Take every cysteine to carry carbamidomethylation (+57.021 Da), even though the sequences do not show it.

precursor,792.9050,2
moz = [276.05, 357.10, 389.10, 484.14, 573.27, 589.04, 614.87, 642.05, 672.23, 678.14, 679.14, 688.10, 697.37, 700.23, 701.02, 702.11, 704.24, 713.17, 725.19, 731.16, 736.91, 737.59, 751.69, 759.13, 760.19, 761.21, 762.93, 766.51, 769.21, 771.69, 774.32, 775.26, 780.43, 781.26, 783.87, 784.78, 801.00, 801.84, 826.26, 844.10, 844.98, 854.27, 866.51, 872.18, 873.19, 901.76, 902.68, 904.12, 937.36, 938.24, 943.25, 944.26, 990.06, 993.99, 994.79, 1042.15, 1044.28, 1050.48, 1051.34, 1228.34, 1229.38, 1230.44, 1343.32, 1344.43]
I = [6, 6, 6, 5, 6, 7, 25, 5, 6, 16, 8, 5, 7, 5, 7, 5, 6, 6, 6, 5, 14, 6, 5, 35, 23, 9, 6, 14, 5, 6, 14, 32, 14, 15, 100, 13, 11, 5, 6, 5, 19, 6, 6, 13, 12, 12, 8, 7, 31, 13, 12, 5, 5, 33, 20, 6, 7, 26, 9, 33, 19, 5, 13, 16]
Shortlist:
#1 QLDPSTALGSWQGPK	99%
PTMs: none
Calculated mass: 1583.7944 Da
Bonds covered: 7 of 14
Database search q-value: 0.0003
Precursor neutral mass: 1583.795 Da
Identified fragments:
- 642.05: b6
- 672.23: y13++
- 702.11: y6
- 713.17: b7
- 759.13: y7
- 783.87: p-H2O++
- 826.26: b8
- 854.27: y8-H2O
- 872.18: y8
- 943.25: y9
- 944.26: y9 isotope
- 1044.28: y10
- 1228.34: y12
- 1229.38: y12 isotope
- 1343.32: y13

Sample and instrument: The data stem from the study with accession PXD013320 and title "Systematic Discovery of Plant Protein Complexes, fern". Sample origin: Ceratopteris richardii. Conditions of this sample: run type: fraction series; material: frond extract; extract: native extract, size exclusion chromatography. enzyme=trypsin. MS used: Orbitrap Fusion. Fragment m/z values are accurate only to about 0.5.